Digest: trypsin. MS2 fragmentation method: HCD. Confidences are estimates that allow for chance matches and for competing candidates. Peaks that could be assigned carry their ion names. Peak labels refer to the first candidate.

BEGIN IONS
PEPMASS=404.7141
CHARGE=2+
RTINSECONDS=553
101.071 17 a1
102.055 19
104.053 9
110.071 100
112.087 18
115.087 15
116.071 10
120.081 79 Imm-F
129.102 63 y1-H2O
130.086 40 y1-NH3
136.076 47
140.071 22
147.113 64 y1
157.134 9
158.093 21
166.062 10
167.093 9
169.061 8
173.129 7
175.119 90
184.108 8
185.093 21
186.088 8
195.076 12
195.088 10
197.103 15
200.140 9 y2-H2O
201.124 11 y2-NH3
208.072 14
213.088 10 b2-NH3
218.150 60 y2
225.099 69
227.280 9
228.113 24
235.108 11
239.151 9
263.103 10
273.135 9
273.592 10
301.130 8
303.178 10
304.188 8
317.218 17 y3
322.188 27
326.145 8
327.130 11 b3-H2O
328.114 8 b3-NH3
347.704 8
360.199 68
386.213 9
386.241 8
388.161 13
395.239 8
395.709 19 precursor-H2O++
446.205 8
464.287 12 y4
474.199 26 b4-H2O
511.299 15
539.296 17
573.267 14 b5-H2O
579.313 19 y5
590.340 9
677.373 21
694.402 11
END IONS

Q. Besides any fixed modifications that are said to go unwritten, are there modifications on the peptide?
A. No, none.

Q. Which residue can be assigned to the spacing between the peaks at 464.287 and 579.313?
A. The match is aspartate (D): gap 115.026, residue mass 115.027.

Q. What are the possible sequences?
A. QTDFVAK, firm

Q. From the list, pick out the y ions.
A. y1, y2, y3, y4 and y5.

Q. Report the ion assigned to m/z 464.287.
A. The signal at m/z 464.287 corresponds to y4, namely the last 4 residues (FVAK), charge 1+.